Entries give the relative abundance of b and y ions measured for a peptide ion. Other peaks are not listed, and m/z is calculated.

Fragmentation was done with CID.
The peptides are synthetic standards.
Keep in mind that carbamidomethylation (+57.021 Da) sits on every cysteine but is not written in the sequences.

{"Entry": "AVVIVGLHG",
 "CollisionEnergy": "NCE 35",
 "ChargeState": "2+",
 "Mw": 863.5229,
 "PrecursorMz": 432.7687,
 "peaks": [[171.113, 34, "b2"], [213.098, 9, "y2"], [270.181, 30, "b3"], [326.182, 7, "y3"], [347.716, 43, "y7++"], [383.265, 86, "b4"], [395.253, 32, "b8++"], [397.250, 1, "y8++"], [482.334, 100, "b5"], [539.355, 6, "b6"], [595.356, 57, "y6"], [652.439, 6, "b7"], [694.425, 94, "y7"]]}

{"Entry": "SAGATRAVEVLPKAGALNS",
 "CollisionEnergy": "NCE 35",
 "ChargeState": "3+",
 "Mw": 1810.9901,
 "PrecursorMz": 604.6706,
 "peaks": [[220.093, 3, "y2"], [333.177, 1, "y3"], [357.698, 1, "b8++"], [379.214, 13, "y8++"], [404.214, 1, "y4"], [422.220, 6, "b9++"], [435.756, 4, "y9++"], [471.754, 56, "b10++"], [485.290, 4, "y10++"], [528.296, 91, "b11++"], [532.273, 2, "y6"], [549.811, 2, "y11++"], [576.822, 3, "b12++"], [676.388, 6, "b14++"], [704.899, 5, "b15++"], [712.915, 2, "y14++"], [714.389, 3, "b8"], [740.418, 36, "b16++"], [757.420, 100, "y8"], [763.438, 2, "y15++"], [796.960, 45, "b17++"], [798.957, 1, "y16++"], [827.468, 9, "y17++"], [843.432, 10, "b9"], [853.981, 10, "b18++"], [870.504, 3, "y9"], [942.500, 24, "b10"], [1055.584, 23, "b11"]]}

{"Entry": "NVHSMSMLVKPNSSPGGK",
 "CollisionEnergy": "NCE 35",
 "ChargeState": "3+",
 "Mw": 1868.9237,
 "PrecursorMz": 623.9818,
 "peaks": [[214.119, 1, "b2"], [219.608, 1, "b4++"], [351.178, 4, "b3"], [358.208, 6, "y4"], [372.188, 6, "y8++"], [436.235, 10, "y9++"], [438.210, 3, "b4"], [445.241, 1, "y5"], [485.769, 4, "y10++"], [532.273, 3, "y6"], [542.311, 1, "y11++"], [569.250, 3, "b5"], [607.832, 6, "y12++"], [612.815, 43, "b11++"], [646.315, 1, "y7"], [651.348, 7, "y13++"], [716.868, 18, "y14++"], [743.368, 56, "y8"], [760.384, 64, "y15++"], [787.323, 4, "b7"], [828.913, 100, "y16++"], [833.906, 29, "b16++"], [862.416, 3, "b17++"], [871.463, 7, "y9"], [900.407, 10, "b8"], [970.532, 4, "y10"], [999.475, 21, "b9"]]}

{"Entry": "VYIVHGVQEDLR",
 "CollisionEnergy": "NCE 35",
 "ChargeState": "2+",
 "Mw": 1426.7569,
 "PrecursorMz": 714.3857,
 "peaks": [[263.139, 18, "b2"], [288.203, 56, "y2"], [376.223, 20, "b3"], [403.230, 3, "y3"], [475.292, 6, "b4"], [477.244, 33, "y8++"], [513.274, 3, "b9++"], [526.778, 19, "y9++"], [532.273, 4, "y4"], [583.320, 27, "y10++"], [612.350, 29, "b5"], [660.331, 15, "y5"], [664.852, 11, "y11++"], [669.372, 8, "b6"], [759.400, 11, "y6"], [768.440, 10, "b7"], [816.421, 100, "y7"], [896.499, 5, "b8"], [953.480, 85, "y8"], [1025.542, 5, "b9"], [1052.548, 25, "y9"], [1140.568, 72, "b10"], [1165.632, 7, "y10"], [1253.652, 3, "b11"]]}